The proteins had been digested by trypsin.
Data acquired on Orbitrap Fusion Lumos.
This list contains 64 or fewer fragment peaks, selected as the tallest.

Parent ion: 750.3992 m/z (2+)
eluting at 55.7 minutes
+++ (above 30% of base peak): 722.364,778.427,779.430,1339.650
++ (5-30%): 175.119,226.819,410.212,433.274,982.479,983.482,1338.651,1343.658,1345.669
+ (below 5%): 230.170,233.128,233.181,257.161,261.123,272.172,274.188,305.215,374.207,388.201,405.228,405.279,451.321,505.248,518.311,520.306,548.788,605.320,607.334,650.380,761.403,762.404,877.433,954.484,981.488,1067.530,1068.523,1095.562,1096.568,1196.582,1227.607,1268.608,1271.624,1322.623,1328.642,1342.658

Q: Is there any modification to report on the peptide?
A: Yes, as follows: a TMTpro tag on the N-terminus.

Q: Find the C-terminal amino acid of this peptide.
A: R (arginine).

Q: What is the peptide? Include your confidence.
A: [TMTpro]-QSSDPYIMVR
Probability: 0.99

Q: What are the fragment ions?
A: 175.119 y(1) | 274.188 y(2) | 405.228 y(3) | 518.311 y(4) | 778.427 y(6) | 433.274 b(1) | 520.306 b(2) | 607.334 b(3) | 722.364 b(4) | 982.479 b(6) | 1095.562 b(7) | 257.161 y(2)-NH3 | 388.201 y(3)-NH3 | 761.403 y(6)-NH3 | 405.279 a(1) | 954.484 a(6) | 374.207 int PYI | 505.248 int PYIM | 305.215 whole tag

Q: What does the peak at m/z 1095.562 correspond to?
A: Ion b(7) is the peak at m/z 1095.562: the first 7 residues (QSSDPYI), charge 1+.

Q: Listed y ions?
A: y1, y2, y3, y4 and y6.

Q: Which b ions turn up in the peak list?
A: b1, b2, b3, b4, b6 and b7.

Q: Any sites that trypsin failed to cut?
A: Missed cleavages: none.